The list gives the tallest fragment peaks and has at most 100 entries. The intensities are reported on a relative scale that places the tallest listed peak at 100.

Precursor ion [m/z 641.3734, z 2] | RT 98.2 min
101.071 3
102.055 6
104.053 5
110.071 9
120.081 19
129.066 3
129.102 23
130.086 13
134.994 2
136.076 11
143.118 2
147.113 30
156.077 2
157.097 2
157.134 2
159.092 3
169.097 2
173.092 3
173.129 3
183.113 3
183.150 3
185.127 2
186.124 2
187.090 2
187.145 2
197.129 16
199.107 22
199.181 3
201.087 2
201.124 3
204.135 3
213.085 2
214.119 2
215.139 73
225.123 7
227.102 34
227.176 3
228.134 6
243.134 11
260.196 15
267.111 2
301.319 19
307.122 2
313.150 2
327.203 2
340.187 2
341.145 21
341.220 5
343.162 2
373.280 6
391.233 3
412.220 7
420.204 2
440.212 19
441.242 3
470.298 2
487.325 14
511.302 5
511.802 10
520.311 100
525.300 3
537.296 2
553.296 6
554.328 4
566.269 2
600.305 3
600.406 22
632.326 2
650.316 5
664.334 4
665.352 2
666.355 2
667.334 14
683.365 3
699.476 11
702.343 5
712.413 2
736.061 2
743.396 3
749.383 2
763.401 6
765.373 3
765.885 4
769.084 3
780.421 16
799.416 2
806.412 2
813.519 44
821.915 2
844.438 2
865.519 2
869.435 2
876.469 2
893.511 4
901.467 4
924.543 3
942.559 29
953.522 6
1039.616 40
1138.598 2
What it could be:
  ELPENVINILK: 0.99
Modifications: none | Formula: C58H100N14O18 | Precursor mass error: -1.4 ppm
Assignments:
mz,ion
520.311,y(9)^2
215.139,a(2)
813.519,y(7)
1039.616,y(9)
227.102,int(PE)
147.113,y(1)
942.559,y(8)
129.102,y(1)-18
199.107,int(PE-28)
600.406,y(5)
341.145,int(PEN)
440.212,int(PENV)
260.196,y(2)
487.325,y(4)
130.086,y(1)-17
699.476,y(6)
243.134,b(2)
511.802,y(9)-17^2
225.123,b(2)-18
553.296,int(PENVI)
228.134,int(IN)
102.055,a(1)
373.280,y(3)
511.302,y(9)-18^2
341.220,int(INI)
664.334,b(6)-18
441.242,int(NVIN)
199.181,int(IL-28)
924.543,y(8)-18
227.176,int(IL)
327.203,int(NVI)
470.298,y(4)-17
186.124,int(NV-28)
343.162,int(ENV)
214.119,int(NV)
340.187,b(3)

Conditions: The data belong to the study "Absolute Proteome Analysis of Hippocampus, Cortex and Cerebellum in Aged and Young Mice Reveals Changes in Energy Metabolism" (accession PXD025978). The sample is from Mus musculus. Brain regions lysed in SDS; MED FASP digestion with LysC then trypsin without cysteine alkylation; LC-MS/MS on Q Exactive HF; MaxQuant analysis with total protein approach quantification. Conditions of this sample: strain: C57BL/10J; extract: SDS lysate, MED FASP LysC and trypsin digest. Cleavage enzyme: trypsin. The fragmentation method was HCD, and the measurements were made on Q Exactive HF.